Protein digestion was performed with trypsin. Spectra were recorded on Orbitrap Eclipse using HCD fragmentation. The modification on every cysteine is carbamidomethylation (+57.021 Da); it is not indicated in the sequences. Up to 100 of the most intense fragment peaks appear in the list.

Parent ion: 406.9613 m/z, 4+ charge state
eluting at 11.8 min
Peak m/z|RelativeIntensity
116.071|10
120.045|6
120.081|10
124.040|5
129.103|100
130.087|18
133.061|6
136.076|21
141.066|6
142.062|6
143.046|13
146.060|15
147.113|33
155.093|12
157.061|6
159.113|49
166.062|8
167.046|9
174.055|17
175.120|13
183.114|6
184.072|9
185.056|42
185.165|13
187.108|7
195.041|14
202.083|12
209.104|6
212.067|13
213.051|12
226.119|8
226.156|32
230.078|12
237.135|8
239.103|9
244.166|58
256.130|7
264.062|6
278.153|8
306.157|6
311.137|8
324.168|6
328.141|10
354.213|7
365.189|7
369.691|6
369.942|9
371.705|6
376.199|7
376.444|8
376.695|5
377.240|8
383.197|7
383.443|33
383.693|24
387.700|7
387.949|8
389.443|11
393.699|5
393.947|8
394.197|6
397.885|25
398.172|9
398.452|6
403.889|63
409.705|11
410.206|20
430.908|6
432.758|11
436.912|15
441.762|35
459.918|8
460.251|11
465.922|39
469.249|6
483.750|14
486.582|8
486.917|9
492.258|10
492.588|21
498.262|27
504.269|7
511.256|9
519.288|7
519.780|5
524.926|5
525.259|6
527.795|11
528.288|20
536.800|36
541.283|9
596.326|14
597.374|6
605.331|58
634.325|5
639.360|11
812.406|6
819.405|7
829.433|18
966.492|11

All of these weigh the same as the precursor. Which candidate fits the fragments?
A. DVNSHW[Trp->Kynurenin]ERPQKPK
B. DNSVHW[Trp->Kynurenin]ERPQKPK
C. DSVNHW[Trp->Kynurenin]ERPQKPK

It's B: DNSVHW[Trp->Kynurenin]ERPQKPK.

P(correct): 90%
Peak labels: 129.103 -> y1-H2O, 130.087 -> y1-NH3, 147.113 -> y1, 202.083 -> a2, 212.067 -> b2-H2O, 213.051 -> b2-NH3, 226.156 -> y2-H2O, 230.078 -> b2, 244.166 -> y2, 306.157 -> int SVH-H2O, 324.168 -> int SVH, 354.213 -> int PQK, 377.240 -> y6++, 398.172 -> b4-H2O, 403.889 -> y9+++, 432.758 -> y7-H2O++, 436.912 -> y10+++, 441.762 -> y7++, 465.922 -> y11+++, 527.795 -> y8-H2O++, 528.288 -> y8-NH3++, 536.800 -> y8++, 596.326 -> y9-H2O++, 597.374 -> y5, 605.331 -> y9++